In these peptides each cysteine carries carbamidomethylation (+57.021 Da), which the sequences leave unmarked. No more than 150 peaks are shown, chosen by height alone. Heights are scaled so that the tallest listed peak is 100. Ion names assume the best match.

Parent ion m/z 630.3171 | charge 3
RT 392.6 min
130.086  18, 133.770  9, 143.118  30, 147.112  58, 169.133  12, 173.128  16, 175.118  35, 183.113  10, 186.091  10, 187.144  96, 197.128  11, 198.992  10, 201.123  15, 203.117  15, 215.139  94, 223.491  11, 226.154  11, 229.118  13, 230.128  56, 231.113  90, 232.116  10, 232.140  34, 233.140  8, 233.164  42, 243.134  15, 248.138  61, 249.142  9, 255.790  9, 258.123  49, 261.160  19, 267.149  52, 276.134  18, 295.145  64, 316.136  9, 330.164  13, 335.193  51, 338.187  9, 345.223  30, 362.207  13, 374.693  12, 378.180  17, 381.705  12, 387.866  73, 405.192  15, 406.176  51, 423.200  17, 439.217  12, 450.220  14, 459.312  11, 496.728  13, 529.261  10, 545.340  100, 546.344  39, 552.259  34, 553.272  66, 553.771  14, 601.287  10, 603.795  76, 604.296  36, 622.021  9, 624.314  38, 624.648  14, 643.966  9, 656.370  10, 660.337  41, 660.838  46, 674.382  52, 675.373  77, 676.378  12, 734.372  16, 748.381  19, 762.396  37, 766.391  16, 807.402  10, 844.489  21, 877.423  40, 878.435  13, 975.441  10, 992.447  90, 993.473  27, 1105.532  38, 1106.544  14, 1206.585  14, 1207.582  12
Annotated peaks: 147.112 is y1 +K; 335.193 is y3 +ST; 450.220 is y4 +D; 675.373 is y6 +PK; 338.187 is y6++; 762.396 is y7 +S; 381.705 is y7++; 877.423 is y8 +D; 439.217 is y8++; 992.447 is y9 +D; 496.728 is y9++; 1105.532 is y10 +L; 553.272 is y10++; 1206.585 is y11 +T; 603.795 is y11++; 660.337 is y12++ +L; 807.402 is y14++ +FF; 276.134 is b2 +QF; 423.200 is b3 +F; 130.086 is y1-NH3; 258.123 is b2-H2O; 405.192 is b3-H2O; 406.176 is b3-NH3; 552.259 is b4-H2O; 766.391 is b6-H2O; 248.138 is a2; 624.314 is precursor-H2O+++; 187.144 is int(LT-CO); 197.128 is int(LT-H2O); 201.123 is int(LD-CO); 215.139 is int(LT); 226.154 is int(PK); 229.118 is int(LD); 233.164 is int(FL-CO); 261.160 is int(FL); 267.149 is int(FF-CO); 295.145 is int(FF); 330.164 is int(TLD); 362.207 is int(FLT); 529.261 is int(PKDST); 249.142 is a2 iso1; 553.771 is y10++ iso1; 604.296 is y11++ iso1; 624.648 is precursor-H2O+++ iso1; 660.838 is y12++ iso1; 676.378 is y6 iso1; 1106.544 is y10 iso1; 1207.582 is y11 iso1
Call: QFFFLTLDDSPKDSTK (prob. 99%)
Chemical formula: C87H129N19O28
Calculated monoisotopic mass: 1887.9254 Da
Precursor mass error: +2.1 ppm
Intensity explained: 65%
Bond coverage: 12 of 15
Protein: Angiotensin-converting enzyme (TRIADDRAFT_37492, B3RUA8)
Residues: 8-23
Neutral mass: 1887.929 Da

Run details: Origin (species): Trichoplax sp. H2. Sample details: material: whole animals. The enzyme used for digestion was trypsin. Precursors were fragmented using HCD; instrument: Q Exactive.